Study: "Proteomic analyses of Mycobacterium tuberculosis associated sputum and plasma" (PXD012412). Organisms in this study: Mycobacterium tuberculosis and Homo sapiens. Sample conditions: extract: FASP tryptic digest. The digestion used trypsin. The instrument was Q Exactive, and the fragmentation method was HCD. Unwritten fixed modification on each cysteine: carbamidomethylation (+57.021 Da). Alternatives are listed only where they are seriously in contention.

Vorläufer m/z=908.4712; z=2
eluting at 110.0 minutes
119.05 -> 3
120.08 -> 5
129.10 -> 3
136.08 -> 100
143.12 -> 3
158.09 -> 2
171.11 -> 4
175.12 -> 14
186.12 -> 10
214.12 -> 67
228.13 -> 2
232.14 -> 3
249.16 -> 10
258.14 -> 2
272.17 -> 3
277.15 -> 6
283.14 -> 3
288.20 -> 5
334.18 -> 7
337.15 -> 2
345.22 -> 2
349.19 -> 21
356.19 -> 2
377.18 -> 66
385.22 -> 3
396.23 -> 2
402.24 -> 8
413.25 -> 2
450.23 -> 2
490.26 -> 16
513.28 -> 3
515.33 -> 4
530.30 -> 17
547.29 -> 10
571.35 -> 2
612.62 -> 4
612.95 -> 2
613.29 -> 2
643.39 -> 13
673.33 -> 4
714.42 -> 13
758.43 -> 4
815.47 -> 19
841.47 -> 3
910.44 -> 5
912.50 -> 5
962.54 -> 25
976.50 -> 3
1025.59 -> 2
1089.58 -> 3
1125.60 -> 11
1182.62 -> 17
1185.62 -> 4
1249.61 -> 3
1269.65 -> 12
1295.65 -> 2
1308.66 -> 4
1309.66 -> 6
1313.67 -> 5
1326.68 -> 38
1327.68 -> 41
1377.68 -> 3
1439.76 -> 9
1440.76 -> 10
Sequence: (carb)-VSFLGAQLPPEVAAM(ox)AR, 40%; alternatively something else, 60%
Neutral mass: 1814.928 Da
Ions assigned: 175.12 is y1, 1269.65 is y12, 1326.68 is y13, 1439.76 is y14, 377.18 is b3, 490.26 is b4, 547.29 is b5, 158.09 is y1-NH3, 1308.66 is y13-H2O, 349.19 is a3, 120.08 is imm F, 1309.66 is y13-H2O+i, 1327.68 is y13+i, 1440.76 is y14+i